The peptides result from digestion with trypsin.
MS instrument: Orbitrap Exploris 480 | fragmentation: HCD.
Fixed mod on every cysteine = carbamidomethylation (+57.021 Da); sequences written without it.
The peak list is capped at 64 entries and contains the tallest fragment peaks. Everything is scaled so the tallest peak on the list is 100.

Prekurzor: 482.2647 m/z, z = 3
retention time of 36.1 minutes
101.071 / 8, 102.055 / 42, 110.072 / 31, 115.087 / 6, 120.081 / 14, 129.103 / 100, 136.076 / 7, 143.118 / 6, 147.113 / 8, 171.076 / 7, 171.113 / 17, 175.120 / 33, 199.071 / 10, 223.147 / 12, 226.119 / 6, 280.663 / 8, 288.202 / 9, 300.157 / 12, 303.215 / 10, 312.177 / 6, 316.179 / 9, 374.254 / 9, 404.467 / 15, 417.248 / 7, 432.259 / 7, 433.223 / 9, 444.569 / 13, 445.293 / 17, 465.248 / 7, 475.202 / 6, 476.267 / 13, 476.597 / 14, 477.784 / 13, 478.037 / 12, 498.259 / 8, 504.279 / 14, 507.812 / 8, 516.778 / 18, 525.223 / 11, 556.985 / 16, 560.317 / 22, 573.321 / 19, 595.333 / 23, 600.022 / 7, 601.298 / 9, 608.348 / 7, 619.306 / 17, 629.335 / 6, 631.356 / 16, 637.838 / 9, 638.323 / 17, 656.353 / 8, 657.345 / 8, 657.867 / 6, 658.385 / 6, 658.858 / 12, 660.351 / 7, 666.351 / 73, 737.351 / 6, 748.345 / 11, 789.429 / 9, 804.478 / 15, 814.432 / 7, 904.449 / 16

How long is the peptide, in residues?
14 residues.

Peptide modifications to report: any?
No modification to report.

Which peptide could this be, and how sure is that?
#1 LGELKDSAADAAKR (confidence 99%)

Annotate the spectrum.
102.06 (Imm-E) | 143.12 (a(2)) | 171.11 (b(2)) | 175.12 (y(1)) | 223.15 (y(4)(2+)) | 280.66 (y(5)(2+)) | 300.16 (b(3)) | 303.22 (y(2)) | 316.18 (y(6)(2+)) | 374.25 (y(3)) | 444.57 (y(13)(3+)) | 445.29 (y(4)) | 476.27 (prec-H2O(3+)) | 476.60 (prec-NH3(3+)) | 516.78 (y(10)(2+)) | 560.32 (y(5)) | 573.32 (y(11)(2+)) | 629.34 (y(12)-NH3(2+)) | 631.36 (y(6)) | 637.84 (y(12)(2+)) | 656.35 (b(6)) | 657.35 (y(13)-H2O(2+)) | 666.35 (y(13)(2+)) | 789.43 (y(8)) | 814.43 (b(8)) | 904.45 (y(9))